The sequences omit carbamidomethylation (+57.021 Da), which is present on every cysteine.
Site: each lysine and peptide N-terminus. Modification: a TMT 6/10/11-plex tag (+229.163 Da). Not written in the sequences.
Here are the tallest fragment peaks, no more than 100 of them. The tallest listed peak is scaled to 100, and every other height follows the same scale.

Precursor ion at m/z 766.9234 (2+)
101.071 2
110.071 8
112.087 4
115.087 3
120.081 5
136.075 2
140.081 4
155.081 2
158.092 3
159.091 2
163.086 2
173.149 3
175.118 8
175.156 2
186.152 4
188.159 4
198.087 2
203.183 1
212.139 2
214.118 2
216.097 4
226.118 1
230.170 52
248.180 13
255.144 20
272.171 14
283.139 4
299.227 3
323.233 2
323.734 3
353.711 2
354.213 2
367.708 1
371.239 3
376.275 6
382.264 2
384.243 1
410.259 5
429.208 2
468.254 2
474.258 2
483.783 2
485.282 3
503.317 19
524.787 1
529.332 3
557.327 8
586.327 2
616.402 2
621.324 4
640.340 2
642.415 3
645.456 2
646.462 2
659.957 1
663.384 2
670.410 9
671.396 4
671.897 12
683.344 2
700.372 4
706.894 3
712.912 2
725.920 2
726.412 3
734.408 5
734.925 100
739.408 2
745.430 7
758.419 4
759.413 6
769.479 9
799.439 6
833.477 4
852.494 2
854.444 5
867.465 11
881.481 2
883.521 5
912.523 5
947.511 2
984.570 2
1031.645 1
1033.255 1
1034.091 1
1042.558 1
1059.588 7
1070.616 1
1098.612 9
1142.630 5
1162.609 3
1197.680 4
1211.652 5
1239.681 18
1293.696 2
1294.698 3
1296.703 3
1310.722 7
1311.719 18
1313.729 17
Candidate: PM[Oxidation]FIVNTNVPR [confident]
Formula: C66[13C]4H114N17[15N]O18S
Explained intensity: 55%
Backbone bonds with an ion: 9 of 10
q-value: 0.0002
Protein match: Macrophage migration inhibitory factor (Mif, P34884)
Position in protein: 2-12
Assignments: precursor-CH4SO²⁺ at 734.925, whole tag at 230.170, y2-NH3 at 255.144, y2 at 272.171, b8-CH4SO at 1098.612, b4-CH4SO at 670.410, b5-CH4SO at 769.479, b3-CH4SO at 557.327, y1 at 175.118, y9 at 1059.588, y7 at 799.439, b4 at 734.408, b2-CH4SO at 410.259, y8 at 912.523, imm F at 120.081, y10-CH4SO at 1142.630, b6-CH4SO at 883.521, b5 at 833.477, b9-CH4SO at 1197.680, y6 at 700.372, b3 at 621.324, imm R-NH3 at 112.087, a1 at 299.227, b8 at 1162.609, y1-NH3 at 158.092, y4 at 485.282, y3 at 371.239, b2 at 474.258, y5 at 586.327, y4-NH3 at 468.254, b7-CH4SO at 984.570, y6-NH3 at 683.344, b6 at 947.511, y3-NH3 at 354.213, y9-NH3 at 1042.558

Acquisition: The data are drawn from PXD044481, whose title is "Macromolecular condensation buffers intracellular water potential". Organism(s): Mus musculus. Sample details: material: primary lung fibroblasts; tmt channels: control, hypoosmotic, hyperosmotic, low temperature, high temperature (duplicates) mixed in one run. The enzyme used for digestion was trypsin. Recorded with HCD fragmentation (instrument: Q Exactive).